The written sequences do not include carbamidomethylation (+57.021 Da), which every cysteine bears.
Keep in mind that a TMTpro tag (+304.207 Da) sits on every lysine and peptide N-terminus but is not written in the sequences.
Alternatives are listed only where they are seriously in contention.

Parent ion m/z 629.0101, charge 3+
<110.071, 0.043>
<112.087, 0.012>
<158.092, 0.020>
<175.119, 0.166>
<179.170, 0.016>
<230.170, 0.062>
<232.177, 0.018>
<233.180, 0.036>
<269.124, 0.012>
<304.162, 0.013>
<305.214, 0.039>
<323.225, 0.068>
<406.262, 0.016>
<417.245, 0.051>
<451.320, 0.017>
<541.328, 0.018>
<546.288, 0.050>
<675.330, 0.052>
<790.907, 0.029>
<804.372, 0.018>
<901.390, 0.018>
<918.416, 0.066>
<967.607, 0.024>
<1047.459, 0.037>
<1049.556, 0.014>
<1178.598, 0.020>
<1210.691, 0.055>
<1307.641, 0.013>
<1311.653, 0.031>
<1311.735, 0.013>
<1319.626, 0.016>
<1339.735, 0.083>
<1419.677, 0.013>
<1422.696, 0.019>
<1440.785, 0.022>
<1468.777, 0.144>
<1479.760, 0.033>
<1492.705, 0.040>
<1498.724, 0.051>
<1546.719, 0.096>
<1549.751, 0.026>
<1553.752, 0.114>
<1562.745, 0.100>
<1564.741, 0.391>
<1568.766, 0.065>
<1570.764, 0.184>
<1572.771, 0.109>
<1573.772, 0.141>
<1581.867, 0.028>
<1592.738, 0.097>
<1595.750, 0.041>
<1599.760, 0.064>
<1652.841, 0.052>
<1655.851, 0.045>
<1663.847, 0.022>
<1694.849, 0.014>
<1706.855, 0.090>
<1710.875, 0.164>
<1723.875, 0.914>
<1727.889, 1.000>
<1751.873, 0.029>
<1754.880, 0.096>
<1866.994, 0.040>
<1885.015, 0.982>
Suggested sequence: TKENEEELER
Confidence: 99%
Close rivals: none found
Modified residues: only the fixed ones
Monoisotopic mass: 1884.0086 Da
Mass error: -0.1 ppm
Share of listed intensity explained: 31%
Bonds covered: 9 of 9
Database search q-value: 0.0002
Annotation: 1885.015: p, 175.119: y1, 1468.777: b7, 1339.735: b6, 918.416: y7, 1210.691: b5, 675.330: y5, 417.245: y3, 546.288: y4, 305.214: tag ion, 1047.459: y8, 1479.760: y9, 1581.867: b8, 967.607: b3, 1440.785: a7, 158.092: y1-17, 804.372: y6, 541.328: b4^2+, 901.390: y7-17, 406.262: b1, 1311.735: a6, 304.162: y2, 112.087: R-17 immonium

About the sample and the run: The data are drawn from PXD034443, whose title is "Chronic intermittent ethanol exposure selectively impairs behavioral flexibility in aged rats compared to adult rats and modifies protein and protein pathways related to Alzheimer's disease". Organism: Rattus norvegicus. Experimental condition: material: hippocampus; time: aged (70 weeks old at start); tmt mix: ethanol gavage and water gavage rats; fraction: 16. Protease: trypsin. Run on Q Exactive HF.